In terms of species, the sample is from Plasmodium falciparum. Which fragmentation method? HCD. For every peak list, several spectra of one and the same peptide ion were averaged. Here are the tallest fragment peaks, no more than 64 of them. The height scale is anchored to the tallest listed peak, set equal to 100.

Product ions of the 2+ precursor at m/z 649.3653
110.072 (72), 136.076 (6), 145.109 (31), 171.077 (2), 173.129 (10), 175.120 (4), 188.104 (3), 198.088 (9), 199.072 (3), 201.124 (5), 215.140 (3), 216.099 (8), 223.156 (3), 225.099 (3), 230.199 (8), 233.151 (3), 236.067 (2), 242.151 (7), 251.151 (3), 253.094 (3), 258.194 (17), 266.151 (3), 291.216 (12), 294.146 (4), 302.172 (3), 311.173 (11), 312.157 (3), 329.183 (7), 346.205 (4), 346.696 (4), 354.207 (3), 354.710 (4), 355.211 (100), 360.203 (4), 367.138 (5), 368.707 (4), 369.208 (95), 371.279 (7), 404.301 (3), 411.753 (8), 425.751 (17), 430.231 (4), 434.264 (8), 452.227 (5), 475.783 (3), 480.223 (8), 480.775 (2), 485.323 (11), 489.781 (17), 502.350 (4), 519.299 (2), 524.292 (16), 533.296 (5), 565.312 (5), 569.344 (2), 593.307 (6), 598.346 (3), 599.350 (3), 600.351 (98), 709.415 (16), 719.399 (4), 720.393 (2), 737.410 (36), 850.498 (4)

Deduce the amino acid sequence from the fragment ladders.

The precursor m/z of 649.3653 at charge 2+ translates to a neutral mass of 1296.716 Da.

b ions, from the N-terminus, starting at a proton (1.007):
b1 258.194: +257.187 = L/I with the terminal +144.10
b2 371.279: +113.085 = L/I
b3 485.323: +114.044 = N
b4 600.351: +115.028 = D
b5 737.410: +137.059 = H
b6 850.498: +113.088 = L/I
From the last b ion to the whole peptide (MH+, less water): 429.21 = an open gap

That gives (itraq4)-LLNDHL[gap 429.21]; these steps do not settle the rest. L stands for leucine or isoleucine, which have the same mass.

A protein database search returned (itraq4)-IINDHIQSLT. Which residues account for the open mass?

QSLT accounts for the 429.21 gap (calc. 429.222).
Total: 1296.716 Da calculated, 1296.716 Da from the precursor.

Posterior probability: 99%
Fragment assignments: 600.351 (b4), 369.208 (b5 2+), 110.072 (Imm-H), 737.410 (b5), 145.109 (intact tag), 489.781 (b7 2+), 425.751 (b6 2+), 258.194 (b1), 709.415 (a5), 524.292 (b8-H2O 2+), 311.173 (int(IQS-H2O)), 485.323 (b3), 173.129 (int(SL-CO)), 198.088 (int(QS-H2O)), 480.223 (int(INDH)), 230.199 (a1), 216.099 (int(QS)), 371.279 (b2), 329.183 (int(IQS)), 242.151 (int(IQ)), 367.138 (int(NDH)), 533.296 (b8 2+), 201.124 (int(SL)), 430.231 (y4-H2O), 719.399 (b5-H2O), 360.203 (b5-H2O 2+), 850.498 (b6), 251.151 (int(HI)), 225.099 (int(DH-CO)), 223.156 (int(HI-CO)), 188.104 (int(QS-CO)), 302.172 (y3-H2O), 233.151 (y2), 215.140 (y2-H2O), 253.094 (int(DH)), 720.393 (b5-H2O isotope), 480.775 (b7-H2O 2+)